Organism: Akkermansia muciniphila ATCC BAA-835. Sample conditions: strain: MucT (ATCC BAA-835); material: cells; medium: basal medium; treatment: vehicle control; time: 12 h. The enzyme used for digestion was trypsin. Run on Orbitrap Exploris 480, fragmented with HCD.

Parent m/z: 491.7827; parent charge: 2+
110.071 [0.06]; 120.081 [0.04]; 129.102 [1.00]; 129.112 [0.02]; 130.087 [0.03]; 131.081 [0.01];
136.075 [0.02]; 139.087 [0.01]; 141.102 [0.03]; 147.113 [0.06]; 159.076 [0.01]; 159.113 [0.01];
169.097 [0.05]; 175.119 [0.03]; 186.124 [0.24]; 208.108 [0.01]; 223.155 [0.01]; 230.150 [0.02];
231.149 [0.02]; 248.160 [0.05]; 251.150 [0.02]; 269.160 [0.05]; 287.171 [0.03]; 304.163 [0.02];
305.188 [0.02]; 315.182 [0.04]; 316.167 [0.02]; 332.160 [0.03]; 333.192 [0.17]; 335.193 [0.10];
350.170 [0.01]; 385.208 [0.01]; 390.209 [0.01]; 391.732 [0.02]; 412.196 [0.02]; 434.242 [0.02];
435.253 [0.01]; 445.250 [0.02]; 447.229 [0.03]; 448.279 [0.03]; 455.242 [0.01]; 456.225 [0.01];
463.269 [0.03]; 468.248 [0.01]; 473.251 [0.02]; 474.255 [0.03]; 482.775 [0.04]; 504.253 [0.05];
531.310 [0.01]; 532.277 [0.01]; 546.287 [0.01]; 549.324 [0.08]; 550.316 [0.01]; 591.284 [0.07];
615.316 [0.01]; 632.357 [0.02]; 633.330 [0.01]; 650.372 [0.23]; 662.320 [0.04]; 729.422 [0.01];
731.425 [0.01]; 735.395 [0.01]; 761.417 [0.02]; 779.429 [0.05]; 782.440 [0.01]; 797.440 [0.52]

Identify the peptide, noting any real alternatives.
* GKFTTLSTK (99%)

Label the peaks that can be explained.
imm(F) (120.081) | y1-18 (129.102) | y1-17 (130.087) | y1 (147.113) | b2-17 (169.097) | b2 (186.124) | y2-18 (230.150) | y2 (248.160) | b3-18 (315.182) | b3-17 (316.167) | int. FTT-18 (332.160) | b3 (333.192) | y3 (335.193) | int. FTT (350.170) | b4 (434.242) | y4 (448.279) | y8^2 (463.269) | p-18^2 (482.775) | y5-18 (531.310) | y5 (549.324) | y6-18 (632.357) | y6 (650.372) | y7-18 (779.429) | y7 (797.440)
Likely interfering peptide: GKKYFSVASGGGTGR (3+), giving y1 (175.119) | y4 (390.209) | y5 (447.229) | y6 (504.253) | y7 (591.284) | y8 (662.320)